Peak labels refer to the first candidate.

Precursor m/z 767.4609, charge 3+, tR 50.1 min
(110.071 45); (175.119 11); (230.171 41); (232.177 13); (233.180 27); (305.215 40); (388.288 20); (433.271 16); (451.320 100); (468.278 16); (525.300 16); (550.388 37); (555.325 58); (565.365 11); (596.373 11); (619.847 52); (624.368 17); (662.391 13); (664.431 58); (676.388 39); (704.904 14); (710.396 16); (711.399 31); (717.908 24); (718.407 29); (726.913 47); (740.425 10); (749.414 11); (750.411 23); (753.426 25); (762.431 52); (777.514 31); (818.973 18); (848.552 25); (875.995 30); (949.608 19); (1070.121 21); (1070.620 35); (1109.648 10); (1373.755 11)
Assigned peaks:
ion	m/z
y1	451.320
y2	550.388
y3	664.431
y4	777.514
y5	848.552
y6	949.608
y10++	718.407
b1	433.271
b4	1109.648
b4++	555.325
b5++	619.847
b6++	676.388
b7++	726.913
b8++	762.431
b9++	818.973
b10++	875.995
b7-H2O++	717.908
b8-H2O++	753.426
tag ion	305.215
Candidates, best first:
1) (tmtpro)-QK(tmtpro)EDELTALNVK(tmtpro) (confidence 99%)
Modified residues: a TMTpro tag on the N-terminus, a TMTpro tag on K2 and a TMTpro tag on K12
Theoretical neutral mass: 2299.3569 Da
Precursor error: +1.7 ppm
Intensity explained: 63%
Bonds covered: 10 of 11
Organism: Homo sapiens

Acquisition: The sample under study is from Homo sapiens. Conditions of this sample: material: cells. The peptides come from proteins digested with trypsin. The fragments were produced by HCD.